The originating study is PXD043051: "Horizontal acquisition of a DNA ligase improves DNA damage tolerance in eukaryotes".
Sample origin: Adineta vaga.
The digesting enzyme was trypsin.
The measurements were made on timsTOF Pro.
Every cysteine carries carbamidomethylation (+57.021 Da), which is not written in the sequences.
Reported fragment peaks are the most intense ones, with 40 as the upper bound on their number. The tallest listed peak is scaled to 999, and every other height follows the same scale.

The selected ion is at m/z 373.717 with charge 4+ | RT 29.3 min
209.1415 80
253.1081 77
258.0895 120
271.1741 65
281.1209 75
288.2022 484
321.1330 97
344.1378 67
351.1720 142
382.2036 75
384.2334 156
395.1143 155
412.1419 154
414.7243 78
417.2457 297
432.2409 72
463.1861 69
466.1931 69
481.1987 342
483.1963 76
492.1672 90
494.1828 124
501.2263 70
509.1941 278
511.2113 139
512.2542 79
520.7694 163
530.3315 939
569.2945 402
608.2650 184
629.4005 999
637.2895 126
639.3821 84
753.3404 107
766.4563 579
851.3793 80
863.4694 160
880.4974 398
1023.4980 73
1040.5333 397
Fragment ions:
258.0895  int(PC)
271.1741  y2-NH3
288.2022  y2
412.1419  int(CNH)
417.2457  y3
432.2409  y7-NH3^2+
509.1941  int(PCNH)
511.2113  int(CNHV)
512.2542  y8-NH3^2+
520.7694  y8^2+
530.3315  y4
569.2945  y9^2+
608.2650  int(PCNHV)
629.4005  y5
766.4563  y6
863.4694  b7
880.4974  y7
1023.4980  y8-NH3
1040.5333  y8
Assignment: IIKPCNHVLEIR 0.99
Formula: C66H114N20O17S | Theoretical neutral mass: 1490.8392 Da | Intensity explained: 73% | Cleavages seen: 8 of 11 | Order not shown by the fragments: I1-K3, I11-R12